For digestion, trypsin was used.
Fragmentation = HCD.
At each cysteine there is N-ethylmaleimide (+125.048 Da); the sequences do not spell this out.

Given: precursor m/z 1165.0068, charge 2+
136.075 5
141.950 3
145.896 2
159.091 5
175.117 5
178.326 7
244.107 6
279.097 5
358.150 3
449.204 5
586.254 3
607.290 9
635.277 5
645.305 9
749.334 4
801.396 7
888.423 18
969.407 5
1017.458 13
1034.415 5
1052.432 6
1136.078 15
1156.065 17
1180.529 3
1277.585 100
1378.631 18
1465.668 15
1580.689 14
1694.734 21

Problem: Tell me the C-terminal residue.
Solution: Arginine (R)

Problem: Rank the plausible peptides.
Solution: YDIGWNDSTPYESGVCLER (99%)

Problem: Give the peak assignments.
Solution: 136.075 (imm. Y) | 159.091 (imm. W) | 175.117 (y1) | 244.107 (int(GW)) | 279.097 (b2) | 358.150 (int(GWN)) | 449.204 (b4) | 607.290 (a5) | 635.277 (b5) | 645.305 (y4) | 749.334 (b6) | 801.396 (y6) | 888.423 (y7) | 1017.458 (y8) | 1034.415 (b9-H2O) | 1052.432 (b9) | 1180.529 (y9) | 1277.585 (y10) | 1378.631 (y11) | 1465.668 (y12) | 1580.689 (y13) | 1694.734 (y14)

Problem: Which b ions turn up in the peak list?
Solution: b2, b4, b5, b6 and b9.

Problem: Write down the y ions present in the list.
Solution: y1, y4, y6, y7, y8, y9, y10, y11, y12, y13 and y14.